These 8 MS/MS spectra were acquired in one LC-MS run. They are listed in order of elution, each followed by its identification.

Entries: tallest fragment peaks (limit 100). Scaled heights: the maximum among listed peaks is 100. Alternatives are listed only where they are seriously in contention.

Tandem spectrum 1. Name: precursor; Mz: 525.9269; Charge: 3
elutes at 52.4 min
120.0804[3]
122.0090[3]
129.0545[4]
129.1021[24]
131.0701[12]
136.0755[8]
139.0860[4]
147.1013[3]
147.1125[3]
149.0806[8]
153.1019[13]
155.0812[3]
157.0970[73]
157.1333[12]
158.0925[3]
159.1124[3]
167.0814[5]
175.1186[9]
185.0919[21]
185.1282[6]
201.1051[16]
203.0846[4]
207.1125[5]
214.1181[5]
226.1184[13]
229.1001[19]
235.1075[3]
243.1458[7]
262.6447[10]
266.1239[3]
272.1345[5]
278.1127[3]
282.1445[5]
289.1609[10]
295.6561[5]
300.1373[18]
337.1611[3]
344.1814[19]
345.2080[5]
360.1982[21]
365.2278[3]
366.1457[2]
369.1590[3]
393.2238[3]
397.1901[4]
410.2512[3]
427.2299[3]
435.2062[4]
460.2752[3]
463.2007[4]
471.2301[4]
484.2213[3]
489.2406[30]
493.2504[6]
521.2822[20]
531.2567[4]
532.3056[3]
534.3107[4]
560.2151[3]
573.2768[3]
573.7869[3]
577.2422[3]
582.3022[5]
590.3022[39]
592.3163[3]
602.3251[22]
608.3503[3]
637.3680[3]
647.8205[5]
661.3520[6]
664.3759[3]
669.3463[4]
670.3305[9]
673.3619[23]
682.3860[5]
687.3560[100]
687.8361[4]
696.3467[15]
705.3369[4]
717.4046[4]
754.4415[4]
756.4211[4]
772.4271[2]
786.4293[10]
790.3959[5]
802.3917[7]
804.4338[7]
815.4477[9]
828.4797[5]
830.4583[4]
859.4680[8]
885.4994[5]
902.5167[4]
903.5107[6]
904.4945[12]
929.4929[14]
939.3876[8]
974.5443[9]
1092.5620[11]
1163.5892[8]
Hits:
1) SPPMAYNKPPGFNR (high, 99%)
Calculated monoisotopic mass: 1574.7664 Da; Intensity explained: 54%; Source protein: Mechanosensitive ion channel MscS domain-containing protein (AXG93_1774s1370, A0A176W1U8); Protein positions: 414-427
Assignments:
175.1186	y1 +R
289.1609	y2 +N
493.2504	y4 +GF
590.3022	y5 +P
295.6561	y5(2+)
687.3560	y6 +P
344.1814	y6(2+)
815.4477	y7 +K
929.4929	y8 +N
1092.5620	y9 +Y
1163.5892	y10 +A
582.3022	y10(2+)
647.8205	y11(2+) +M
696.3467	y12(2+) +P
185.0919	b2 +SP
282.1445	b3 +P
484.2213	b5 +MA
158.0925	y1-NH3
272.1345	y2-NH3
573.2768	y5-NH3
670.3305	y6-NH3
573.7869	y10-NH3(2+)
687.8361	y12-NH3(2+)
167.0814	b2-H2O
157.0970	a2
155.0812	int(PG)
201.1051	int(PM-CO)
203.0846	int(MA)
207.1125	int(AY-CO)
229.1001	int(PM)
235.1075	int(AY)
243.1458	int(NK)
278.1127	int(YN)
300.1373	int(PMA)
366.1457	int(MAY)
397.1901	int(PPMA)
463.2007	int(PMAY)
577.2422	int(PMAYN)
705.3369	int(PMAYNK)
120.0804	imm. F
136.0755	imm. Y

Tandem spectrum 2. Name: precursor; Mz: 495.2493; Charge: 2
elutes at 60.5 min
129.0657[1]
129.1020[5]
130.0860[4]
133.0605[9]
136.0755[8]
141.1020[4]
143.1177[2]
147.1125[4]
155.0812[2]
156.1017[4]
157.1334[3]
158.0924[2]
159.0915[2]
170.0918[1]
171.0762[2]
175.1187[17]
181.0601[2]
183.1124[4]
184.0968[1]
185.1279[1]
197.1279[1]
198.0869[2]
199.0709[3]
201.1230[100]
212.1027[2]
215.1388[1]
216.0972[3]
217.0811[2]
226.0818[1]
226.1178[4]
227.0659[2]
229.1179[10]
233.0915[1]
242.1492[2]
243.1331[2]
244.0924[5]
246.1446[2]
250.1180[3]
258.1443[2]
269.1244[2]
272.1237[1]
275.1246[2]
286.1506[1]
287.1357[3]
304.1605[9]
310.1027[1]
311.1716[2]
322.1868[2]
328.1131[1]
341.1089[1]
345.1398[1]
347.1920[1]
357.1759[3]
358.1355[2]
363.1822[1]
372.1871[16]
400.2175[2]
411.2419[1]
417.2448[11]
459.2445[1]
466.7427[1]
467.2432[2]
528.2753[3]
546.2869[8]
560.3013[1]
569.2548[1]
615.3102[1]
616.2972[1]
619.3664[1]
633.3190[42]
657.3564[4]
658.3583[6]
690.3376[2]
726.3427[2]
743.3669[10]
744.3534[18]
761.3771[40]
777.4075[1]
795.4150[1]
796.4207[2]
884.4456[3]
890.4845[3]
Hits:
1) DIQSELER (high, 99%)
Calculated monoisotopic mass: 988.4825 Da; Intensity explained: 70%; Source protein: Ribosomal protein L3 (AXG93_461s1200, A0A176VDP4); Protein positions: 145-152
Assignments:
175.1187	y1 +R
304.1605	y2 +E
417.2448	y3 +L
546.2869	y4 +E
633.3190	y5 +S
761.3771	y6 +Q
229.1179	b2 +DI
357.1759	b3 +Q
158.0924	y1-NH3
286.1506	y2-H2O
287.1357	y2-NH3
400.2175	y3-NH3
528.2753	y4-H2O
615.3102	y5-H2O
616.2972	y5-NH3
743.3669	y6-H2O
744.3534	y6-NH3
372.1871	y6-H2O(2+)
201.1230	a2
198.0869	int(QS-H2O)
199.0709	int(SE-H2O)
215.1388	int(EL-CO)
216.0972	int(QS)
217.0811	int(SE)
242.1492	int(IQ)
243.1331	int(EL)
345.1398	int(QSE)
Likely also present: DQNYPGAIAIHHPNVAEK [z=4] - y1 147.1125, b2 244.0924, y3 347.1920, b3 358.1355, y5 560.3013, y6 657.3564

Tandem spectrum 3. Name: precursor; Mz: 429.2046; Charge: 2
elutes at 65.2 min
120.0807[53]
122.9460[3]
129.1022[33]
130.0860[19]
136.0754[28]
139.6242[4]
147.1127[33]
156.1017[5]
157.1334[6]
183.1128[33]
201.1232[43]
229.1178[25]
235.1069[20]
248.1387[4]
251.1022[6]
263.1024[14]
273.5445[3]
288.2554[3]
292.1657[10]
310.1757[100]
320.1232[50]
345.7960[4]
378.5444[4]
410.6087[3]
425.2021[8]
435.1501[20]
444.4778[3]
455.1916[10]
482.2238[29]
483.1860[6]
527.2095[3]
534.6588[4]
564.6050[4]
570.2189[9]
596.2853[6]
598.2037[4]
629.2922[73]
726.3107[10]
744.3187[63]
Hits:
1) LDFGDYK (high, 99%)
Calculated monoisotopic mass: 856.3967 Da; Intensity explained: 84%
Assignments:
147.1127	y1 +K
310.1757	y2 +Y
425.2021	y3 +D
482.2238	y4 +G
629.2922	y5 +F
744.3187	y6 +D
229.1178	b2 +LD
129.1022	y1-H2O
130.0860	y1-NH3
292.1657	y2-H2O
726.3107	y6-H2O
201.1232	a2
235.1069	int(DF-CO)
263.1024	int(DF)
320.1232	int(DFG)
435.1501	int(DFGD)
483.1860	int(FGDY)
120.0807	imm. F
136.0754	imm. Y

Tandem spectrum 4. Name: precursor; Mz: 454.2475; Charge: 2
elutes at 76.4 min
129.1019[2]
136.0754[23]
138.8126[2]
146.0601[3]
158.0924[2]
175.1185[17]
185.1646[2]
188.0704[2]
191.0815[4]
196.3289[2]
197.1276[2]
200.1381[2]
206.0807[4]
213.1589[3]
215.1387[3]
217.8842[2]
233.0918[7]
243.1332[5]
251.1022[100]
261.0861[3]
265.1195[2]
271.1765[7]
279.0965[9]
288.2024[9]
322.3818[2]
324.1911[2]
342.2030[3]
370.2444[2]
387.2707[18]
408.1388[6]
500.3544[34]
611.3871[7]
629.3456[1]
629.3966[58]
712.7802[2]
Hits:
1) DYELVIR (high, 99%)
Calculated monoisotopic mass: 906.4811 Da; Intensity explained: 89%
Assignments:
175.1185	y1 +R
288.2024	y2 +I
387.2707	y3 +V
500.3544	y4 +L
629.3966	y5 +E
279.0965	b2 +DY
408.1388	b3 +E
158.0924	y1-NH3
271.1765	y2-NH3
370.2444	y3-NH3
611.3871	y5-H2O
261.0861	b2-H2O
251.1022	a2
185.1646	int(LV-CO)
213.1589	int(LV)
215.1387	int(EL-CO)
243.1332	int(EL)
324.1911	int(ELV-H2O)
342.2030	int(ELV)
136.0754	imm. Y

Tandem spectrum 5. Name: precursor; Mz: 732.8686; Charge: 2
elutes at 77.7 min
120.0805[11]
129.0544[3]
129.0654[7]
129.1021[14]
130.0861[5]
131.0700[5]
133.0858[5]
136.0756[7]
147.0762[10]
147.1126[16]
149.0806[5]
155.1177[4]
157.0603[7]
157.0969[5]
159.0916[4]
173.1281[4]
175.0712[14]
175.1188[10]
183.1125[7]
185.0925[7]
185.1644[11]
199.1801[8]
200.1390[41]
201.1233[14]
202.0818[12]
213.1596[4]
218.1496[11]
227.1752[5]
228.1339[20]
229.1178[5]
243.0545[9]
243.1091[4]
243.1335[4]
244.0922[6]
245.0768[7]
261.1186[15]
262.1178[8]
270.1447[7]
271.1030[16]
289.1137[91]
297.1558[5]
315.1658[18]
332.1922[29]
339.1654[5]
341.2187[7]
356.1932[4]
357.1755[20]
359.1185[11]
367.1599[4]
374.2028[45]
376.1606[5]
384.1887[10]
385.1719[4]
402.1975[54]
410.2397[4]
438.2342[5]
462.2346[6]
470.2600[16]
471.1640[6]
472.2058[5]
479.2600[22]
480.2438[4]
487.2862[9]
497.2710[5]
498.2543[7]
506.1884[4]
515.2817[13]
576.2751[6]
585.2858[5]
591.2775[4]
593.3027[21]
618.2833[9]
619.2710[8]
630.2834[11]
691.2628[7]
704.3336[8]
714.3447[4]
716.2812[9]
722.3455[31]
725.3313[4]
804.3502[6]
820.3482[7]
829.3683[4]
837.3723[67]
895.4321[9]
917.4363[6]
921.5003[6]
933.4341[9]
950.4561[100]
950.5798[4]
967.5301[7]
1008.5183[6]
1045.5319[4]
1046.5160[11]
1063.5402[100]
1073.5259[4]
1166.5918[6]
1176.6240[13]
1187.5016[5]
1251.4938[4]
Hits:
1) SSNILLDENFNAK (high, 99%)
Calculated monoisotopic mass: 1463.7256 Da; Intensity explained: 76%; Source protein: Protein kinase domain-containing protein (Mp_7g08170, A0AAF6BXB4); Protein positions: 241-253
Assignments:
147.1126	y1 +K
218.1496	y2 +A
332.1922	y3 +N
479.2600	y4 +F
593.3027	y5 +N
722.3455	y6 +E
837.3723	y7 +D
950.4561	y8 +L
1063.5402	y9 +L
1176.6240	y10 +I
175.0712	b2 +SS
289.1137	b3 +N
402.1975	b4 +I
515.2817	b5 +L
129.1021	y1-H2O
130.0861	y1-NH3
200.1390	y2-H2O
201.1233	y2-NH3
315.1658	y3-NH3
462.2346	y4-NH3
576.2751	y5-NH3
704.3336	y6-H2O
820.3482	y7-NH3
933.4341	y8-NH3
1045.5319	y9-H2O
1046.5160	y9-NH3
157.0603	b2-H2O
271.1030	b3-H2O
384.1887	b4-H2O
385.1719	b4-NH3
497.2710	b5-H2O
498.2543	b5-NH3
147.0762	a2
261.1186	a3
374.2028	a4
487.2862	a5
199.1801	int(IL-CO)
202.0818	int(SN)
227.1752	int(IL)
228.1339	int(NI)
229.1178	int(LD)
244.0922	int(EN)
245.0768	int(DE)
262.1178	int(NF)
341.2187	int(NIL)
359.1185	int(DEN)
376.1606	int(NFN)
472.2058	int(LDEN)
506.1884	int(DENF)
120.0805	imm. F

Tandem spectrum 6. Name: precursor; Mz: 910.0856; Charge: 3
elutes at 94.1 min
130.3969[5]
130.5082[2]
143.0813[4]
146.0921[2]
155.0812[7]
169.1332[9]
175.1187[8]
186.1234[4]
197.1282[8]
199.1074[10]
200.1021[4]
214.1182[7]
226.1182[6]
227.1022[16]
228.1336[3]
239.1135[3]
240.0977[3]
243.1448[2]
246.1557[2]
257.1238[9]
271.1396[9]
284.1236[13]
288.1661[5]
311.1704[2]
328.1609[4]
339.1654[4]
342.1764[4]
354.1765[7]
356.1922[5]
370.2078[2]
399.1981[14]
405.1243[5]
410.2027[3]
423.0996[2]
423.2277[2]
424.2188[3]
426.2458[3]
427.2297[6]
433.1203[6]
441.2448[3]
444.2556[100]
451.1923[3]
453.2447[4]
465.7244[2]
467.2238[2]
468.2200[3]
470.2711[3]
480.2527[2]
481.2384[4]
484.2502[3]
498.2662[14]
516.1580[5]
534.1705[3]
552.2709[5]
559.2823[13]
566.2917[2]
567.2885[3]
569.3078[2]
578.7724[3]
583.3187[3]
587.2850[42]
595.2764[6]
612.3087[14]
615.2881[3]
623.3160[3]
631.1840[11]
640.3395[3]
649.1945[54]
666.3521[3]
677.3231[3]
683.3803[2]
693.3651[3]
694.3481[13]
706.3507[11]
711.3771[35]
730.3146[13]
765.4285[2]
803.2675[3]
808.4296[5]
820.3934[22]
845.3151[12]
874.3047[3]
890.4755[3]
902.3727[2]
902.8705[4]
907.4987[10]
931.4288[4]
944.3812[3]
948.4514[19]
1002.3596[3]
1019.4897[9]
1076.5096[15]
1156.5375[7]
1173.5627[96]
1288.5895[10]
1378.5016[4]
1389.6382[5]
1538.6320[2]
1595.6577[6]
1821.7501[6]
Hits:
1) AAQQVNVPVPEGC[Methylthio]TDPGAQNFDPTAR (high, 99%)
Calculated monoisotopic mass: 2727.2381 Da; Intensity explained: 84%; Source protein: Ribulose bisphosphate carboxylase/oxygenase activase, chloroplastic (AXG93_3242s1460, A0A176WIP6); Protein positions: 441-466
Assignments:
175.1187	y1 +R
246.1557	y2 +A
444.2556	y4 +PT
559.2823	y5 +D
706.3507	y6 +F
820.3934	y7 +N
948.4514	y8 +Q
1019.4897	y9 +A
1076.5096	y10 +G
1173.5627	y11 +P
587.2850	y11(2+)
1288.5895	y12 +D
1389.6382	y13 +T
1538.6320	y14 +C[Methylthio]
1595.6577	y15 +G
1821.7501	y17 +PE
143.0813	b2 +AA
271.1396	b3 +Q
399.1981	b4 +Q
498.2662	b5 +V
612.3087	b6 +N
711.3771	b7 +V
808.4296	b8 +P
907.4987	b9 +V
426.2458	y4-H2O
427.2297	y4-NH3
214.1182	y4-NH3(2+)
931.4288	y8-NH3
465.7244	y8-H2O(2+)
1156.5375	y11-NH3
578.7724	y11-NH3(2+)
902.3727	y17-H2O(2+)
902.8705	y17-NH3(2+)
480.2527	b5-H2O
481.2384	b5-NH3
595.2764	b6-NH3
693.3651	b7-H2O
694.3481	b7-NH3
890.4755	b9-NH3
243.1448	a3
470.2711	a5
683.3803	a7
155.0812	int(PG)
169.1332	int(VP-CO)
197.1282	int(VP)
199.1074	int(PT)
200.1021	int(AQ)
226.1182	int(PGA)
227.1022	int(PE)
228.1336	int(QV)
257.1238	int(QQ)
284.1236	int(PEG)
311.1704	int(NVP)
328.1609	int(AQQ)
342.1764	int(QVN)
354.1765	int(PGAQ)
356.1922	int(QQV)
423.0996	int(GC[Methylthio]TD)
433.1203	int(PEGC[Methylthio])
441.2448	int(QVNV)
468.2200	int(PGAQN)
534.1705	int(PEGC[Methylthio]T)
615.2881	int(PGAQNF)
649.1945	int(PEGC[Methylthio]TD)

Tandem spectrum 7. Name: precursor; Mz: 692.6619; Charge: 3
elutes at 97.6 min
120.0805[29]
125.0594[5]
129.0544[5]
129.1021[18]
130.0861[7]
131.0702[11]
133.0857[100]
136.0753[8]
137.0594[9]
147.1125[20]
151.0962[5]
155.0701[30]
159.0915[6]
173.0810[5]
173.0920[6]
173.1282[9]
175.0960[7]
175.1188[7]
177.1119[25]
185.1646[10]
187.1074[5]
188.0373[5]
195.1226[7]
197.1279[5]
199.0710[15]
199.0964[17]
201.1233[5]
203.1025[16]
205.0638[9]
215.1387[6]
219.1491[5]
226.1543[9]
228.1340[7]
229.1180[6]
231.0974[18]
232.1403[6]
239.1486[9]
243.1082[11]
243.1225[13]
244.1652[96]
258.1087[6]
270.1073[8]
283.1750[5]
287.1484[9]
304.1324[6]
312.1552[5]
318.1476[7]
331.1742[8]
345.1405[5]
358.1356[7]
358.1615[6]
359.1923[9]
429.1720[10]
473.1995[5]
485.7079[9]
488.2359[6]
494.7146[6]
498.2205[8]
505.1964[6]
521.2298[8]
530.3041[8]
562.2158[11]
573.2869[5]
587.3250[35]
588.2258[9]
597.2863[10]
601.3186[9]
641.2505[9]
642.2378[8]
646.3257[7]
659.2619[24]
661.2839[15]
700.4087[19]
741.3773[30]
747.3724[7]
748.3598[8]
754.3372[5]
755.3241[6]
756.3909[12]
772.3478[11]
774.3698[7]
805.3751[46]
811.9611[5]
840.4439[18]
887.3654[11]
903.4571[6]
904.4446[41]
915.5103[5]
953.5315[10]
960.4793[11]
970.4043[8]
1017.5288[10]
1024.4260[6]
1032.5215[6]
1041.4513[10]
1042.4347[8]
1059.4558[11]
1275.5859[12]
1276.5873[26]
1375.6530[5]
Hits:
1) TENQDAIDTAIVGM[Oxidation]LEDPK (high, 99%)
Calculated monoisotopic mass: 2074.9729 Da; Intensity explained: 44%
Assignments:
147.1125	y1 +K
244.1652	y2 +P
359.1923	y3 +D
488.2359	y4 +E
601.3186	y5 +L
748.3598	y6 +M[Oxidation]
805.3751	y7 +G
904.4446	y8 +V
1017.5288	y9 +I
231.0974	b2 +TE
345.1405	b3 +N
473.1995	b4 +Q
588.2258	b5 +D
659.2619	b6 +A
772.3478	b7 +I
887.3654	b8 +D
1059.4558	b10 +TA
129.1021	y1-H2O
130.0861	y1-NH3
226.1543	y2-H2O
741.3773	y7-CH4SO
840.4439	y8-CH4SO
953.5315	y9-CH4SO
641.2505	b6-H2O
642.2378	b6-NH3
754.3372	b7-H2O
755.3241	b7-NH3
970.4043	b9-H2O
1041.4513	b10-H2O
1042.4347	b10-NH3
203.1025	a2
304.1324	int(VGM[Oxidation])
318.1476	int(GM[Oxidation]L)
358.1356	int(NQD)
358.1615	int(LED)
429.1720	int(NQDA)
505.1964	int(M[Oxidation]LED)

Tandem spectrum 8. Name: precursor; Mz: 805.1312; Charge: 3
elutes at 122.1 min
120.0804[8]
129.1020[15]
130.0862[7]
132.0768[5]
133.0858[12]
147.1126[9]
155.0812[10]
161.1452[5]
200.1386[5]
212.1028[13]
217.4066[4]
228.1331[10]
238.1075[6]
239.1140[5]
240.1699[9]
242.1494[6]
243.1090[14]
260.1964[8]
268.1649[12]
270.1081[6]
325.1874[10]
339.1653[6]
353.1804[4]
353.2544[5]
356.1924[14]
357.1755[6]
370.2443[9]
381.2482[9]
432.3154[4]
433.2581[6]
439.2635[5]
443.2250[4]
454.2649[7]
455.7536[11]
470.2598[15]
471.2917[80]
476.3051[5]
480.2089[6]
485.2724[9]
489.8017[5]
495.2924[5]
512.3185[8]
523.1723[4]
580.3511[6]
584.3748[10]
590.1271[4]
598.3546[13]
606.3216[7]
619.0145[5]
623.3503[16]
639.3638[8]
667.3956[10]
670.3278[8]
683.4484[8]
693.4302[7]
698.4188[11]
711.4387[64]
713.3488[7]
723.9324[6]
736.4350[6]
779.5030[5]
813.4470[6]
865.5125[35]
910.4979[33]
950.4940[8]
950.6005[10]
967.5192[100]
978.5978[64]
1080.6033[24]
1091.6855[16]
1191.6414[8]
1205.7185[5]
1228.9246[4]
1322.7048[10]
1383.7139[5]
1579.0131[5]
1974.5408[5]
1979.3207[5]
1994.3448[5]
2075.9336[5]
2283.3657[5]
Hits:
1) KLQDLLPGIINQLGPDNLPNLK (high, 99%)
Calculated monoisotopic mass: 2412.3740 Da; Intensity explained: 79%; Source protein: Nascent polypeptide-associated complex subunit beta (Mp_1g07270, A0AAF6AMH8); Protein positions: 92-113
Assignments:
147.1126	y1 +K
260.1964	y2 +L
471.2917	y4 +PN
584.3748	y5 +L
698.4188	y6 +N
813.4470	y7 +D
910.4979	y8 +P
455.7536	y8(2+)
967.5192	y9 +G
1080.6033	y10 +L
1322.7048	y12 +NQ
370.2443	b3 +KLQ
485.2724	b4 +D
598.3546	b5 +L
711.4387	b6 +L
865.5125	b8 +PG
433.2581	b8(2+)
978.5978	b9 +I
489.8017	b9(2+)
1091.6855	b10 +I
1205.7185	b11 +N
667.3956	b12(2+) +Q
723.9324	b13(2+) +L
129.1020	y1-H2O
130.0862	y1-NH3
454.2649	y4-NH3
950.4940	y9-NH3
1191.6414	y11-NH3
693.4302	b6-H2O
683.4484	a6
950.6005	a9
155.0812	int(PG)
200.1386	int(IN-CO)
212.1028	int(PN)
228.1331	int(IN)
242.1494	int(LQ)
243.1090	int(NQ)
268.1649	int(LPG)
270.1081	int(GPD)
325.1874	int(NLP)
356.1924	int(INQ)
357.1755	int(LQD)
381.2482	int(LLPG)
470.2598	int(LQDL)
495.2924	int(PGIIN)
623.3503	int(PGIINQ)

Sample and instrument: The sample was prepared from Marchantia polymorpha. The proteins had been digested by trypsin. Instrument: Orbitrap Exploris 480, HCD.